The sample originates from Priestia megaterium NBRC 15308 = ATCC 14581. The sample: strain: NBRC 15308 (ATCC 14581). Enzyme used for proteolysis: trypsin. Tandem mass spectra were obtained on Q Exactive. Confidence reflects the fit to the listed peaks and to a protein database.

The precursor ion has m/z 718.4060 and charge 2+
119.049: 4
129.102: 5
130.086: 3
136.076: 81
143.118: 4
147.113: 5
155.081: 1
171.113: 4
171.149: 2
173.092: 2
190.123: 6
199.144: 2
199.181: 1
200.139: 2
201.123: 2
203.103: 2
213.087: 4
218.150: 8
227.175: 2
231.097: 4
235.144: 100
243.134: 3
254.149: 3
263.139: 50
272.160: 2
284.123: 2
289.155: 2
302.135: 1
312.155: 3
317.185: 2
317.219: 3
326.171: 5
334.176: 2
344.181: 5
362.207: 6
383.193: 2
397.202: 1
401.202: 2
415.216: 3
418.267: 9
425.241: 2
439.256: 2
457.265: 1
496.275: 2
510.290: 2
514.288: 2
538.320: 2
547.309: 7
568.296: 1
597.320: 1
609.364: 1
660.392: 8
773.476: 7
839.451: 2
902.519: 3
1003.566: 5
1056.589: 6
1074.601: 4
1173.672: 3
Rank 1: YVVATELIETVAK, probability 0.99
Monoisotopic mass: 1434.7970 Da
Precursor mass error: +0.3 ppm
Intensity explained: 90%
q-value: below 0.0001
Measured neutral mass: 1434.797 Da
Stretches of unproven order: Y1-V2
Labelled peaks:
129.10: y1-H2O
130.09: y1-NH3
136.08: immonium Y
143.12: internal VA-CO
147.11: y1
155.08: internal AT-H2O
171.11: internal VA
171.15: internal VV-CO
173.09: internal AT
199.14: internal VV
199.18: internal LI-CO
200.14: y2-H2O
201.12: y2-NH3
203.10: internal TE-CO
213.09: internal TE-H2O
218.15: y2
227.18: internal LI
231.10: internal TE
235.14: a2
243.13: internal EL
254.15: internal VAT-H2O
263.14: b2
272.16: internal VAT
284.12: internal ATE-H2O
302.14: internal ATE
317.22: y3
326.17: internal TEL-H2O
344.18: internal TEL
362.21: b3
401.20: internal VATE
415.22: internal ATEL
418.27: y4
457.27: internal TELI
547.31: y5
660.39: y6
773.48: y7
902.52: y8
1003.57: y9
1056.59: y10-H2O
1074.60: y10
1173.67: y11